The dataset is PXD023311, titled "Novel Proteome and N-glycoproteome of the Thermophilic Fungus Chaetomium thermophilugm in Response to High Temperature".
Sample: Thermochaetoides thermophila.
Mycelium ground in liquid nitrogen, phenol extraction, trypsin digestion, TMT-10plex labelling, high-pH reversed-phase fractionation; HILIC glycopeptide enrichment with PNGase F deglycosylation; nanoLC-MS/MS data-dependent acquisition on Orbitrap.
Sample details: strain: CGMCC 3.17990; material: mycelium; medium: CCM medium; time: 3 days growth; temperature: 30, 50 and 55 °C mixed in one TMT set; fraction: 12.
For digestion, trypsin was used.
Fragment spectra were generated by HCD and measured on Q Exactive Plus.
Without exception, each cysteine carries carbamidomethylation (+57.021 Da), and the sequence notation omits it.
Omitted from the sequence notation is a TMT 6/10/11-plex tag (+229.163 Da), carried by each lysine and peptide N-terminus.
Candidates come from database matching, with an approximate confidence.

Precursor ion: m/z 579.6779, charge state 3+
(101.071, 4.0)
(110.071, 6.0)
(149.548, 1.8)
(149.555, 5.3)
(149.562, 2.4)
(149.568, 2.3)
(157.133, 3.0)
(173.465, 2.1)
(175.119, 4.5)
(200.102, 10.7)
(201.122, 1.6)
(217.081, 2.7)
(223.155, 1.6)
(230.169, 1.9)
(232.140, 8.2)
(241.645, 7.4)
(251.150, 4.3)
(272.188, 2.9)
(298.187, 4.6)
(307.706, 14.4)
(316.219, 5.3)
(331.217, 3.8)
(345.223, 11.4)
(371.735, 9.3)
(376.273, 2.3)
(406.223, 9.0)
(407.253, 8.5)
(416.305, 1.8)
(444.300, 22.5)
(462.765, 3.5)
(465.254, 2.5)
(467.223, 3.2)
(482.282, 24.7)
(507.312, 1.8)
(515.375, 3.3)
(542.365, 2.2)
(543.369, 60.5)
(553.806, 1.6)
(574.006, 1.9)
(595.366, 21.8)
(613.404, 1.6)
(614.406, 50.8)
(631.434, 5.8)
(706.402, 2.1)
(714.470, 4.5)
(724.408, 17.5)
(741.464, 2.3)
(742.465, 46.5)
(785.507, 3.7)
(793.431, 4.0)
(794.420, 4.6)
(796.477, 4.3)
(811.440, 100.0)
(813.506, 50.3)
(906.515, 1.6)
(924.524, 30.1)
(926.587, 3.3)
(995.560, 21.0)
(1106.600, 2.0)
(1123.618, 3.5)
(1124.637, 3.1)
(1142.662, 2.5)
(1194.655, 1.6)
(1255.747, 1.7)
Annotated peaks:
y1+ +R: 175.119
y2+ +G: 232.140
y3+ +L: 345.223
y4+ +H: 482.282
y4++: 241.645
y5+ +L: 595.366
y5++: 298.187
y6+ +E: 724.408
y7+ +S: 811.440
y7++: 406.223
y8+ +I: 924.524
y8++: 462.765
y9+ +A: 995.560
y10+ +Q: 1123.618
y11+ +A: 1194.655
b1+ +T: 331.217
b2+ +L: 444.300
b3+ +V: 543.369
b4+ +A: 614.406
b5+ +Q: 742.465
b6+ +A: 813.506
b7+ +I: 926.587
b9+ +SE: 1142.662
b10+ +L: 1255.747
y4-NH3+: 465.254
y6-H2O+: 706.402
y7-H2O+: 793.431
y7-NH3+: 794.420
y8-H2O+: 906.515
y10-NH3+: 1106.600
y10-NH3++: 553.806
b6-NH3+: 796.477
a2+: 416.305
a3+: 515.375
a5+: 714.470
a6+: 785.507
prec-NH3+++: 574.006
internal AQ: 200.102
internal IS: 201.122
internal SE: 217.081
internal LH-CO: 223.155
internal LH: 251.150
internal SELH: 467.223
imm(Q): 101.071
imm(H): 110.071
whole tag: 230.169
Top candidate: TLVAQAISELHLGR (99%)
PTMs: only the fixed ones; Molecular formula: C74[13C]4H134N21[15N]O22; Calculated mass: 1736.0148 Da; Explained intensity: 88%; Bonds covered: 13 of 13; Protein match: Coatomer subunit epsilon (CTHT_0052450, G0SDN9); Residues: 206-219; Precursor neutral mass: 1736.012 Da; Residues the ladder does not order: none